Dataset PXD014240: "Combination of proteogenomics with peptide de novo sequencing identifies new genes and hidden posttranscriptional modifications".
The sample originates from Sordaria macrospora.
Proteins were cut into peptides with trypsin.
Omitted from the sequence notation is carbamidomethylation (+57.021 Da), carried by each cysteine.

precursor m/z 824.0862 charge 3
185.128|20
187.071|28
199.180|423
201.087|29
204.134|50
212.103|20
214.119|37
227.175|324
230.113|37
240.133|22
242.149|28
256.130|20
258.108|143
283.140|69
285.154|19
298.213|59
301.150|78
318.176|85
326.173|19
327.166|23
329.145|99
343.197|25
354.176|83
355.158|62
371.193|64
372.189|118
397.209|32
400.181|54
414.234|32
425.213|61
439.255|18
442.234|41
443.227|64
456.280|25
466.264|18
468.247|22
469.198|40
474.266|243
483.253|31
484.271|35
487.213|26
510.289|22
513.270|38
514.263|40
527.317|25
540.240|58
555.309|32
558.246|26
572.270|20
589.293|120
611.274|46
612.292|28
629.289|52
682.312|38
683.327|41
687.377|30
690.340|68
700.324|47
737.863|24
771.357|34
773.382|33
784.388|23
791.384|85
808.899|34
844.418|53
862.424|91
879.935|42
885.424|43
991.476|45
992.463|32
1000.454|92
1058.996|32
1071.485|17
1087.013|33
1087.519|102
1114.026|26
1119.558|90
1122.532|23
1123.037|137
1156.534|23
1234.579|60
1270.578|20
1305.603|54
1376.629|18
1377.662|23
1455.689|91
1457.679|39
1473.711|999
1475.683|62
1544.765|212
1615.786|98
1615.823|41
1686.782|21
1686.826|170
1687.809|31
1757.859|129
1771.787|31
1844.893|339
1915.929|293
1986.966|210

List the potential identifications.
#1 LLAGEAASAAAAPAADKEATTN(deam)GVNGK, confident

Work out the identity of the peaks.
y15	1473.711
a2	199.180
y20	1844.893
b2	227.175
y21	1915.929
y5	474.266
y16	1544.765
y22	1986.966
y18	1686.826
int AGE	258.108
y19	1757.859
y6	589.293
int AGEA	329.145
y17	1615.786
y9	862.424
y15-H2O	1455.689
y11	1119.558
y3	318.176
y8	791.384
y3-NH3	301.150
y7	690.340
int LAGE	371.193
int PAAD	355.158
y12	1234.579
b3	298.213
y9-H2O	844.418
y2	204.134
y10	991.476
int VN	214.119
int AAS	230.113
b5	484.271
y24²⁺	1087.013
y8-H2O	773.382
b6	555.309
int PAADK	483.253
int EA	201.087
int PAADKE	612.292
int GE	187.071
int LAG	242.149
y25-NH3²⁺	1114.026
a6	527.317
a5	456.280
y25²⁺	1122.532
int AAP	240.133
int LA	185.128
y6-NH3	572.270
int AAS-H2O	212.103
int AAAA	285.154
b5-H2O	466.264

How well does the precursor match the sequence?
The expected m/z is 824.0855, making the error +0.8 ppm.

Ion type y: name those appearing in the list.
y2, y3, y5, y6, y7, y8, y9, y10, y11, y12, y15, y16, y17, y18, y19, y20, y21, y22, y24 and y25.

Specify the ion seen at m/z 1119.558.
The m/z 1119.558 peak is y11, meaning the last 11 residues (KEATTNGVNGK), charge 1+.

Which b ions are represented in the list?
b2, b3, b5 and b6.